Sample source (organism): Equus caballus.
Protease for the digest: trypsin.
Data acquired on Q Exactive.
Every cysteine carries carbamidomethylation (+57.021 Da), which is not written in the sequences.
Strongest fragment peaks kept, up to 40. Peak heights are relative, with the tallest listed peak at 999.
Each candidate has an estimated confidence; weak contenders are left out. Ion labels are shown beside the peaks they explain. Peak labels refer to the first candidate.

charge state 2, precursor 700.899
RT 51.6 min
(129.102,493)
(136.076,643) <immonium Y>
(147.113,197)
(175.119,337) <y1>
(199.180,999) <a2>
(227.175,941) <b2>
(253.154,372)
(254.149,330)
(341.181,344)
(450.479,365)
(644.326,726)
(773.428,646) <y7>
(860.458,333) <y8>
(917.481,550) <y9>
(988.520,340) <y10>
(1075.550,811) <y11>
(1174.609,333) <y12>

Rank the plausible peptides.
LLVSAGSPYPAVAR, probability 99%

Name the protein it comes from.
C4a anaphylatoxin (LOC100059239, A0A9L0R7H5), residues 445 to 458.

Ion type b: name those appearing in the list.
b2.

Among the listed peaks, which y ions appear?
y1, y7, y8, y9, y10, y11 and y12.

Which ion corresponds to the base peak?
The peak at m/z 199.180 is the ion a2, which here means the first 2 residues (LL), charge 1+, minus CO.